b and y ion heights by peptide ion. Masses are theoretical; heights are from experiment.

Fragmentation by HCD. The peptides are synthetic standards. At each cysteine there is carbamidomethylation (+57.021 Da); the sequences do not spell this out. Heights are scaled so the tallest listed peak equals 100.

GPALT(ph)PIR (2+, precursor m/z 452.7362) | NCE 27
155.081 80 b2
175.119 24 y1
226.119 78 b3
288.203 4 y2
339.203 17 b4
340.181 8 y5^2+
375.699 7 y6^2+
385.256 100 y3
424.225 73 y7^2+
566.270 31 y4
679.354 47 y5
750.391 93 y6

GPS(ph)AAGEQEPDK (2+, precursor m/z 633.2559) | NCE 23
147.113 5 y1
155.081 5 b2
262.140 2 y2
322.080 18 b3
359.193 40 y3
393.117 12 b4
437.201 1 y8^2+
464.154 43 b5
488.235 14 y4
521.176 6 b6
556.219 2 y10^2+
604.745 6 y11^2+
616.294 14 y5
650.218 6 b7
745.336 12 y6
778.277 5 b8
802.358 100 y7
873.395 65 y8
907.319 16 b9
944.432 17 y9
1111.430 5 y10
1119.399 5 b11

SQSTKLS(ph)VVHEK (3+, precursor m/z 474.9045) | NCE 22
147.113 2 y1
216.098 26 b2
276.155 1 y2
303.130 2 b3
413.214 2 y3
446.220 4 y7^2+
510.268 2 y8^2+
512.283 2 y4
560.792 7 y9^2+
604.308 100 y10^2+
611.351 2 y5
638.800 1 b11^2+
668.337 1 y11^2+

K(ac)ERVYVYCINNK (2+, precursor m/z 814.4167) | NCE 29
147.113 18 y1
261.156 53 y2
375.199 59 y3
409.232 6 b6^2+
456.257 7 b3
488.283 16 y4
490.764 13 b7^2+
555.325 4 b4
570.779 29 b8^2+
648.313 19 y5
684.342 6 b10^2+
718.388 23 b5
811.377 20 y6
817.457 84 b6
910.445 6 y7
980.520 100 b7
1073.508 7 y8
1140.551 71 b8
1253.635 62 b9
1367.678 60 b10
1481.721 20 b11

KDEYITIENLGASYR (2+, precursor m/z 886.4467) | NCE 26
175.119 6 y1
244.129 16 b2
338.182 2 y2
373.172 12 b3
425.214 8 y3
496.251 5 y4
536.235 17 b4
553.273 19 y5
649.319 37 b5
666.357 8 y6
750.367 13 b6
780.400 23 y7
863.451 18 b7
909.442 53 y8
992.494 8 b8
1022.527 32 y9
1106.536 4 b9
1123.574 100 y10
1219.620 7 b10
1236.658 31 y11
1276.642 1 b11
1347.679 2 b12
1399.722 17 y12
1528.764 8 y13
1643.791 10 y14

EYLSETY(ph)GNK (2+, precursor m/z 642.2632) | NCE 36
147.113 12 y1
261.156 11 y2
293.113 46 b2
318.177 29 y3
406.197 3 b3
561.207 30 y4
662.255 54 y5
791.297 13 y6
878.329 100 y7
991.413 30 y8